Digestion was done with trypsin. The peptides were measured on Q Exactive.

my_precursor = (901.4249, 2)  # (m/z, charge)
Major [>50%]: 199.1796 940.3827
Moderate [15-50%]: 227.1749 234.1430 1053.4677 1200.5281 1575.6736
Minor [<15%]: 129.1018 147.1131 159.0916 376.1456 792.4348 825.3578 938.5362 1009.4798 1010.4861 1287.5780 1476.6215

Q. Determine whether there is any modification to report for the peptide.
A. Negative.

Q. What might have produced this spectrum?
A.
* LISSNSFIDDDDFVSK (secure, 99%)

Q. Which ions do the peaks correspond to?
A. 129.1018 (y(1)-H2O+); 147.1131 (y(1)+); 199.1796 (a(2)+); 227.1749 (b(2)+); 234.1430 (y(2)+); 376.1456 (internal SSNS); 825.3578 (y(7)+); 940.3827 (y(8)+); 1053.4677 (y(9)+); 1200.5281 (y(10)+); 1287.5780 (y(11)+); 1575.6736 (y(14)+)

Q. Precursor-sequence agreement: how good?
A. The calculated value is m/z 901.4282, and the resulting error is -3.6 ppm.

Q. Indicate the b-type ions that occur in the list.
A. b2.

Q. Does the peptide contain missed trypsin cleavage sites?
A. No site was missed.

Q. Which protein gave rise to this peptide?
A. Polyphosphatidylinositol phosphatase INP53 (INP53, Q12271), residues 449 to 464.